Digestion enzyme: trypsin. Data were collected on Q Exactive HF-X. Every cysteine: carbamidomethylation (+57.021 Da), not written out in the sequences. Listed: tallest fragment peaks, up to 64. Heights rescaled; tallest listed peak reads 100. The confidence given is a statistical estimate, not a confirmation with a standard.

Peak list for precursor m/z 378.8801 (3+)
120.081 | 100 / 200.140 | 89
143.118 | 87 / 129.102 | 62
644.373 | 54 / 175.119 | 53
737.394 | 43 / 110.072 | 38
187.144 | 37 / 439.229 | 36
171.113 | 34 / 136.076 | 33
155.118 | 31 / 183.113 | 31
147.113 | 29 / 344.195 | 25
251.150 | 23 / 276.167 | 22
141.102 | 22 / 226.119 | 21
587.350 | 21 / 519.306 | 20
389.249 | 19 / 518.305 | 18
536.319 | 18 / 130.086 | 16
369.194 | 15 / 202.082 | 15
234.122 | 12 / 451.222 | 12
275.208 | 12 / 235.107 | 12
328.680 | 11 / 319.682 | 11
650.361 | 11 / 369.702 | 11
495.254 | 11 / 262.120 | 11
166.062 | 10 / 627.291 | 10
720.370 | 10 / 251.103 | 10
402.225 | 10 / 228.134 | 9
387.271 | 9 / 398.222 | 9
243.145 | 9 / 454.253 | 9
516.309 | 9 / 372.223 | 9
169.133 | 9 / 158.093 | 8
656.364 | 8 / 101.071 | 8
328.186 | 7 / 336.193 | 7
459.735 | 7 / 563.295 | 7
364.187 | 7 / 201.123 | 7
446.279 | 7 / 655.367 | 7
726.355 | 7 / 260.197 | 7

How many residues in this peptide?
Residue count: 10.

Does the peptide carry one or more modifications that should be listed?
No.

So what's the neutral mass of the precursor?
1133.618 Da, where the mass equals 3 times (m/z − 1.00728).

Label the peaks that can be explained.
120.08 [immonium F]; 129.10 [y1-H2O]; 130.09 [y1-NH3]; 147.11 [y1]; 200.14 [a2]; 228.13 [b2]; 275.21 [y2]; 372.22 [y3-NH3]; 389.25 [y3]; 454.25 [y8^2]; 518.31 [y4-H2O]; 536.32 [y4]; 650.36 [y5]; 720.37 [y6-NH3]; 737.39 [y6]

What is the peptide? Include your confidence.
NIGLSNFNKK (firm)

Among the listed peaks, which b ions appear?
b2.

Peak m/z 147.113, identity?
The peak at m/z 147.113 is assigned to y1, which represents the last residue (K), charge 1+.